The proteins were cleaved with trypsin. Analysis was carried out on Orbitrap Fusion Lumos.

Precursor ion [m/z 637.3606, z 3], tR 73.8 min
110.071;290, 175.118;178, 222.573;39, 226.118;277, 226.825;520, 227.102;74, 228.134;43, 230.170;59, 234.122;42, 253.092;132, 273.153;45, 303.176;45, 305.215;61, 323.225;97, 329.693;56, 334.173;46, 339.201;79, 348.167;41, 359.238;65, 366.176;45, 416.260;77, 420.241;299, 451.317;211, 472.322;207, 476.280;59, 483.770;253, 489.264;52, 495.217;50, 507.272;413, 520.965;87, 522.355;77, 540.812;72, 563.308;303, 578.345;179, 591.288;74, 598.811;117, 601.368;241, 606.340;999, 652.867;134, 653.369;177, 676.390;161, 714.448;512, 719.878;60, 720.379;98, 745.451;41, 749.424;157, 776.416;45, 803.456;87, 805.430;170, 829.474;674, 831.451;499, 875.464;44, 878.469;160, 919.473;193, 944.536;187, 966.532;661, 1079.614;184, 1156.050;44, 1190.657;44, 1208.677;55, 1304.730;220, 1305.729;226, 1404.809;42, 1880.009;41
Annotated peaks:
mz,ion
175.12,y1
359.24,y3
472.32,y4
601.37,y5
714.45,y6
829.47,y7
966.53,y8
483.77,y8^2
1079.61,y9
1304.73,y11
652.87,y11^2
420.24,b1
507.27,b2
606.34,b3
831.45,b5
944.54,b6
598.81,b8^2
719.88,b10^2
776.42,b11^2
1190.66,y10-17
489.26,b2-18
578.35,a3
803.46,a5
226.12,int. PQ
253.09,int. HD
339.20,int. PQI
366.18,int. IHD
495.22,int. HDIE
591.29,int. PQIHD
110.07,immonium H
305.22,whole tag
653.37,y11^2 13C
720.38,b10^2 13C
1305.73,y11 13C
Top hit: (tmtpro)-N(deam)SVPQIHDIELAIR
Estimated confidence: 50%
Other contenders: (tmtpro)-N(deam)SVPQLHDIEIAIR (50%)
The I/L forms fit the peaks equally well.
Measured neutral mass: 1909.060 Da